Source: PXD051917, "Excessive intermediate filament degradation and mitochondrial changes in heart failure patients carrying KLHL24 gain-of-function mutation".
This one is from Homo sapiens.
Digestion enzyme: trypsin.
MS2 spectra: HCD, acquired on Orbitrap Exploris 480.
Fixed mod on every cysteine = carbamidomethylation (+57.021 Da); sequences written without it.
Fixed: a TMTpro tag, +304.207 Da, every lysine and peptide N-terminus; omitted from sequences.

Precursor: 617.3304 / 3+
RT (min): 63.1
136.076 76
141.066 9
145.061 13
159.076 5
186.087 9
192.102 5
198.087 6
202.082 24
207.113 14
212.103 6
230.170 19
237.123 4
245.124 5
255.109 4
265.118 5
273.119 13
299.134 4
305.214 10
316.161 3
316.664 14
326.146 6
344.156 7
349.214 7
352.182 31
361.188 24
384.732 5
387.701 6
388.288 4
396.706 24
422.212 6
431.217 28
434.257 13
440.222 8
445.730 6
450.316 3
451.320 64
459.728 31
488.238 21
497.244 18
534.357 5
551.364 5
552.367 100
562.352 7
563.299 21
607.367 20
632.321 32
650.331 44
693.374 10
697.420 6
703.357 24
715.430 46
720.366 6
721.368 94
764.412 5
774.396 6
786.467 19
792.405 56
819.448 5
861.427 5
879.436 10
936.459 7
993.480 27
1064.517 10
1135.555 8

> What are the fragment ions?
[(451.320, "y1+ +K"), (552.367, "y2+ +T"), (715.430, "y3+ +Y"), (786.467, "y4+ +A"), (434.257, "b1+ +E"), (563.299, "b2+ +E"), (650.331, "b3+ +S"), (721.368, "b4+ +A"), (792.405, "b5+ +A"), (879.436, "b6+ +S"), (936.459, "b7+ +G"), (993.480, "b8+ +G"), (1064.517, "b9+ +A"), (1135.555, "b10+ +A"), (534.357, "y2-H2O+"), (697.420, "y3-H2O+"), (349.214, "y3-H2O++"), (384.732, "y4-H2O++"), (632.321, "b3-H2O+"), (703.357, "b4-H2O+"), (774.396, "b5-H2O+"), (861.427, "b6-H2O+"), (693.374, "a4+"), (764.412, "a5+"), (141.066, "int. SA-H2O"), (145.061, "int. SG"), (159.076, "int. SA"), (186.087, "int. GGA"), (202.082, "int. SGG"), (237.123, "int. YT-CO"), (265.118, "int. YT"), (273.119, "int. ASGG"), (136.076, "imm Y"), (305.214, "tag ion")]

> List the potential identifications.
1) EESAASGGAAYTK (99%)

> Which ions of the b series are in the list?
b1, b2, b3, b4, b5, b6, b7, b8, b9 and b10.